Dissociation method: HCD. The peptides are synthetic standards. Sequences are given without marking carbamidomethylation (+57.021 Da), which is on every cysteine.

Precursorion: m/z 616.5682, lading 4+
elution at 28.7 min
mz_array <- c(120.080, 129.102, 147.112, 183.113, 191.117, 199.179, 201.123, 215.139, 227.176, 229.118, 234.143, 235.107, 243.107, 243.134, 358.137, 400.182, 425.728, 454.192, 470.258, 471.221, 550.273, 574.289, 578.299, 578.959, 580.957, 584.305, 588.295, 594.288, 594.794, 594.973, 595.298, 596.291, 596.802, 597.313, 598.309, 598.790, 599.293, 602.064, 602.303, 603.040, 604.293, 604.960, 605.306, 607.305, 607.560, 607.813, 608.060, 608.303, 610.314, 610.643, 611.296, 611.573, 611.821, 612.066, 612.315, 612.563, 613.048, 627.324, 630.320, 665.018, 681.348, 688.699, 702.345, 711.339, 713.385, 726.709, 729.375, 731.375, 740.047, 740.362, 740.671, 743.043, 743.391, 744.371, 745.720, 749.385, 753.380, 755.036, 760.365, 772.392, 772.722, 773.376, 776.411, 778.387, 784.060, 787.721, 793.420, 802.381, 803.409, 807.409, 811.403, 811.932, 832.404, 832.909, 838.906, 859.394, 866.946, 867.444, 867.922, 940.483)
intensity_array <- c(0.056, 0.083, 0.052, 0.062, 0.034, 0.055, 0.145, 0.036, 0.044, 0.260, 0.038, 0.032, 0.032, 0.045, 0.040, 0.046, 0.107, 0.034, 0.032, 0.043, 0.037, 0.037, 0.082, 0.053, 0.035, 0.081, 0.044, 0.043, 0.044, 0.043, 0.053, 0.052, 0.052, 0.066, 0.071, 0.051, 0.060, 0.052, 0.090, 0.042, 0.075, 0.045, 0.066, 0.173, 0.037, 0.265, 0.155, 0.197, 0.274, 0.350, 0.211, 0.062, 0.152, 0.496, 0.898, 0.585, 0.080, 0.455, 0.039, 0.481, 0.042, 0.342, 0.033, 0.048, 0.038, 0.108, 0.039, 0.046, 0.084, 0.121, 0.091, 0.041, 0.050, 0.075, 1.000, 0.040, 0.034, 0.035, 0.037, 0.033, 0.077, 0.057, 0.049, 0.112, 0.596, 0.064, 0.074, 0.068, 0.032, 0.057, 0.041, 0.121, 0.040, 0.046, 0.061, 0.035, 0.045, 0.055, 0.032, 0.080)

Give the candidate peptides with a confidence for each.
1. LDGNAIFFQAKGVHDHPRPESK - very strong, 99%

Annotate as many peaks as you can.
120.080  imm(F)
129.102  y1-H2O
147.112  y1
201.123  a2
229.118  b2
234.143  y2
243.107  internal-GNA
358.137  internal-DGNA
400.182  b4
425.728  y7++
454.192  b5-NH3
471.221  b5
578.299  y15+++
584.305  b6
588.295  y21++++
594.794  b11-NH3++
595.298  b11-NH3++ iso1
612.066  p-H2O++++
612.315  p-NH3++++
612.563  p-NH3++++ iso1
627.324  y16+++
665.018  y17+++
688.699  y18+++
713.385  y6
726.709  y19+++
729.375  y13++
731.375  b7
745.720  y20+++
784.060  y21+++
793.420  y14++
807.409  b15++
866.946  y15++
867.444  y15++ iso1
940.483  y16++